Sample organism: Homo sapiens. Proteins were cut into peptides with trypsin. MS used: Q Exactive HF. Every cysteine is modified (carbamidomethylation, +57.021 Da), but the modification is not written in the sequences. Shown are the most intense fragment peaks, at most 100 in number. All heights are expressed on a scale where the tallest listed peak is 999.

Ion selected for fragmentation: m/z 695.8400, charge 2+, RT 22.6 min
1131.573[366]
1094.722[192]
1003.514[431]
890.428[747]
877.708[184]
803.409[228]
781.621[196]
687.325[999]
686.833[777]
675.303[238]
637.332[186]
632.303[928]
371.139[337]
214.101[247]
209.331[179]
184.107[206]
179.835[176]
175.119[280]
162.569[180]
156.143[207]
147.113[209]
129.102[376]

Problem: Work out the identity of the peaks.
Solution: y1 +R 175.12 | y5 675.30 | y7 +SK 890.43 | y8 +L 1003.51 | y9 +Q 1131.57 | b3-NH3 371.14 | precursor-H2O^2 686.83 | precursor-NH3^2 687.33

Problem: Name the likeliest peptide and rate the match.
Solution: QMQLSKNEQER (99%)

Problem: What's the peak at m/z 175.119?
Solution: The signal at m/z 175.119 corresponds to y1, namely the last residue (R), charge 1+.

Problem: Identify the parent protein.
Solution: Solute carrier family 12 member 7 (SLC12A7, Q9Y666), residues 938 to 948.